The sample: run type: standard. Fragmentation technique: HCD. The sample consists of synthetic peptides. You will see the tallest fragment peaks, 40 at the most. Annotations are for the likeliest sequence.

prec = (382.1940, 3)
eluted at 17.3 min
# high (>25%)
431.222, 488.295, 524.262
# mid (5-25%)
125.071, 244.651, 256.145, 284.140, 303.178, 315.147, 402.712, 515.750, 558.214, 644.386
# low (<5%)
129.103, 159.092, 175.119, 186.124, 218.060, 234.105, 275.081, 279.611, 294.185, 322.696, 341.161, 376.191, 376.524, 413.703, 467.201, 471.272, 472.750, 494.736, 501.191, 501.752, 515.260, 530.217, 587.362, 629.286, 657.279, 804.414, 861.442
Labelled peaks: 175.12 is y1 +R, 303.18 is y2 +Q, 488.30 is y4 +GK, 244.65 is y4++, 587.36 is y5 +V, 294.19 is y5++, 644.39 is y6 +G, 322.70 is y6++, 804.41 is y7 +C(+57.02), 402.71 is y7++, 861.44 is y8 +G, 431.22 is y8++, 524.26 is y9++ +W, 284.14 is b2 +PW, 341.16 is b3 +G, 501.19 is b4 +C(+57.02), 558.21 is b5 +G, 657.28 is b6 +V, 471.27 is y4-NH3, 515.75 is y9-NH3++, 256.15 is a2, 530.22 is a5, 629.29 is a6, 376.19 is precursor-H2O+++, 376.52 is precursor-NH3+++, 186.12 is internal-GK, 218.06 is internal-GC(+57.02), 275.08 is internal-GC(+57.02)G, 159.09 is imm(W)
Assignment: PWGC(+57.02)GVGKQR 99%
Modified residues: carbamidomethylation on C4
Calculated mass: 1143.5607 Da
Mass error: -0.5 ppm
Share of listed intensity explained: 92%
Cleavages seen: 8 of 9
Precursor neutral mass: 1143.560 Da